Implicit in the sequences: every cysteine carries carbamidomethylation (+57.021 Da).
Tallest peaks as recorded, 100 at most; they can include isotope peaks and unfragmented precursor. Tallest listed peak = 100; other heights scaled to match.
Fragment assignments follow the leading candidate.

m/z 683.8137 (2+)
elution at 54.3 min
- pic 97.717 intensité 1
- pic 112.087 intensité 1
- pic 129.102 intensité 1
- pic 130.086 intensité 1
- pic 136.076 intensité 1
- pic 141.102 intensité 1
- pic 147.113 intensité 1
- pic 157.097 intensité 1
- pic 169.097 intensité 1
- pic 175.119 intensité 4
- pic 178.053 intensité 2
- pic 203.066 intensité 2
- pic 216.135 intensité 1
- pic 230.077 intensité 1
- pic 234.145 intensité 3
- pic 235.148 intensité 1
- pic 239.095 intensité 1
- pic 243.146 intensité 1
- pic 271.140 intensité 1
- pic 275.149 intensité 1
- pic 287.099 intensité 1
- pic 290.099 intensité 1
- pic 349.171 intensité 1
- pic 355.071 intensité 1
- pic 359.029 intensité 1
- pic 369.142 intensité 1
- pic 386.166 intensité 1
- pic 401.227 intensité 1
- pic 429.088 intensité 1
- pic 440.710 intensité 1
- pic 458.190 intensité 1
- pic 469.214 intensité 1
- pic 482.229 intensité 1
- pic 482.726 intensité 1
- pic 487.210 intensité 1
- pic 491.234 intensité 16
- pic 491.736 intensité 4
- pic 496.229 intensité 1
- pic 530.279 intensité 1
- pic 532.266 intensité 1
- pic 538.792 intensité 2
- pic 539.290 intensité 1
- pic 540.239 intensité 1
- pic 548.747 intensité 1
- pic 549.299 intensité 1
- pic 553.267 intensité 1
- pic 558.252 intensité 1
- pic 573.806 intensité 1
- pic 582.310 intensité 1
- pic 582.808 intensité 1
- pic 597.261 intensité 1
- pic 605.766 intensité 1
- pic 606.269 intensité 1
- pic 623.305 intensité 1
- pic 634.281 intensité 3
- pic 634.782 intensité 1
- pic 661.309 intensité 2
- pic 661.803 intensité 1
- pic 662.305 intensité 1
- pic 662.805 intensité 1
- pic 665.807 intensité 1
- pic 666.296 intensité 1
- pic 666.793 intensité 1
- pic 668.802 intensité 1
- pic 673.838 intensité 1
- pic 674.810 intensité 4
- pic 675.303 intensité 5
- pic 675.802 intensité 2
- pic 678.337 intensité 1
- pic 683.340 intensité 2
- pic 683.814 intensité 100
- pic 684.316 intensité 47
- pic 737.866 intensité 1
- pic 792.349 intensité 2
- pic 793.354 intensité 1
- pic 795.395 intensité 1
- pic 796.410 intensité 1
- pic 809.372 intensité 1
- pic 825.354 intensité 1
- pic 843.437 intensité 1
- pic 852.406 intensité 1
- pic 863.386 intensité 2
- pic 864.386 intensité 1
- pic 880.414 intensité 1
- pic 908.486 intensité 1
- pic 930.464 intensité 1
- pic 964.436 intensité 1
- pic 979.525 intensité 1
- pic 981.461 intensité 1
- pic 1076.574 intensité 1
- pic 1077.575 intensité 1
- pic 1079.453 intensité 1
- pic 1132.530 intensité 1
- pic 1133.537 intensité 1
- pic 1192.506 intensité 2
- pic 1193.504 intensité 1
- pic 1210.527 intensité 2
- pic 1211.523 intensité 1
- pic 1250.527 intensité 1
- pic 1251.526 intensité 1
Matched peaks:
  175.119 y1
  549.299 y4
  678.337 y5
  809.372 y6
  880.414 y7
  440.710 y7^2
  981.461 y8
  491.234 y8^2
  548.747 y9^2
  1210.527 y10
  605.766 y10^2
  634.281 y11^2
  157.097 b2
  271.140 b3
  386.166 b4
  487.210 b5
  558.252 b6
  1192.506 b11
  401.227 y3-NH3
  532.266 y4-NH3
  661.309 y5-NH3
  792.349 y6-NH3
  863.386 y7-NH3
  964.436 y8-NH3
  482.229 y8-H2O^2
  1079.453 y9-NH3
  597.261 y10-NH3^2
  1250.527 y11-NH3
  369.142 b4-NH3
  540.239 b6-H2O
  129.102 a2
  243.146 a3
  674.810 parent-H2O^2
  675.303 parent-NH3^2
  683.814 parent^2
  230.077 internal ND
  287.099 internal GND
  112.087 imm R-NH3
  482.726 y8-H2O^2 M+1
  491.736 y8^2 M+1
  606.269 y10^2 M+1
  634.782 y11^2 M+1
  675.802 parent-NH3^2 M+1
  684.316 parent^2 M+1
  793.354 y6-NH3 M+1
  864.386 y7-NH3 M+1
  1193.504 b11 M+1
  1211.523 y10 M+1
  1251.526 y11-NH3 M+1
Assignment: VGNDTAMEMSRR
Assignment confidence: 0.99
PTMs: none | Calculated mass: 1365.6129 Da | Precursor mass error: -0.1 ppm | Explained intensity: 85% | Cleavages seen: 9 of 11 | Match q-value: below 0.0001 | Residues the ladder does not order: M9-R11

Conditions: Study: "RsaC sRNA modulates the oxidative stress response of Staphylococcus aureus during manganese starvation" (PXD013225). The sample originates from Staphylococcus aureus. Experimental condition: material: cytoplasmic proteins; method: label-free nanoLC-MS/MS. Proteins were cut into peptides with trypsin.